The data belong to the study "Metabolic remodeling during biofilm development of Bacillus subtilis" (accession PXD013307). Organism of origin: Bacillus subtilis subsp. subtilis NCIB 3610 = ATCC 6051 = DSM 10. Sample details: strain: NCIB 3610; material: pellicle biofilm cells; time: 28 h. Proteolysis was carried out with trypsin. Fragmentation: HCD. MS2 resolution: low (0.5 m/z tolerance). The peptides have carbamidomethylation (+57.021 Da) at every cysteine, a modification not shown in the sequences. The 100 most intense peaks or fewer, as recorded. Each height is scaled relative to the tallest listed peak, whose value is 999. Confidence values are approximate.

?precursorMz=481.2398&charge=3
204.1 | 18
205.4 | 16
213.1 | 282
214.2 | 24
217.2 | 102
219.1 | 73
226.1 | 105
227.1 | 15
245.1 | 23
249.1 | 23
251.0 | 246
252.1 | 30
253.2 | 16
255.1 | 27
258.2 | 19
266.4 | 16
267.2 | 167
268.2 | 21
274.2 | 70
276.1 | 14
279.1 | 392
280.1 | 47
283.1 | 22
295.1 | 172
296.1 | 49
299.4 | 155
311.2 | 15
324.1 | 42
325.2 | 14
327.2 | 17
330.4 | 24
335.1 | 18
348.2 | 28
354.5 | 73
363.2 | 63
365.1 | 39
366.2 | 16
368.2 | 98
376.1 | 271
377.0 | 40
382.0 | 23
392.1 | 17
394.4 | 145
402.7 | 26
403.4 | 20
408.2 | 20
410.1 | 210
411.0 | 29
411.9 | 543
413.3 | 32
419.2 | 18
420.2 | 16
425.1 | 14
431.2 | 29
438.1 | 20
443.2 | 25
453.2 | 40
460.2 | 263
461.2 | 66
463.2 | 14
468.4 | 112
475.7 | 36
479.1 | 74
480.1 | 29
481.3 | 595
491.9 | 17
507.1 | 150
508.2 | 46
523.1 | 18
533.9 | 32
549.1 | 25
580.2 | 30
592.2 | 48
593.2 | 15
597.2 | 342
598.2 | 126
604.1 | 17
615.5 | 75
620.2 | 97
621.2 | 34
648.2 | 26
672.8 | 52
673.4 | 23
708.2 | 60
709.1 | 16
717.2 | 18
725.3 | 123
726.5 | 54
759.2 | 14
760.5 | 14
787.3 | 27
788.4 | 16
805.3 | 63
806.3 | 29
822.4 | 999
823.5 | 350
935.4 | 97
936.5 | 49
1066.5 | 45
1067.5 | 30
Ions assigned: 822.4 y6+, 411.9 y6++, 823.5 y6+ M+1, 597.2 y4+, 213.1 b2+, 376.1 b3+, 460.2 y3+, 299.4 y4++, 507.1 b4+, 598.2 y4+ M+1, 725.3 y5+, 468.4 y7++, 935.4 y7+, 620.2 b5+, 274.2 y2+, 461.2 y3+ M+1, 363.2 y5++, 726.5 y5+ M+1, 672.8 y10++, 936.5 y7+ M+1, 508.2 b4+ M+1, 1066.5 y8+, 377.0 b3+ M+1, 621.2 b5+ M+1, 533.9 y8++, 1067.5 y8+ M+1, 348.2 a3+, 717.2 b6+
Possible peptides:
1. PDYMIPQHWVR (0.99)
Chemical formula: C67H96N18O16S; Error: +0.2 ppm; Share of listed intensity explained: 53%; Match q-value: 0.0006; From protein: Plipastatin synthase subunit E (ppsE, O31827); Cleavage: one end was not made by the enzyme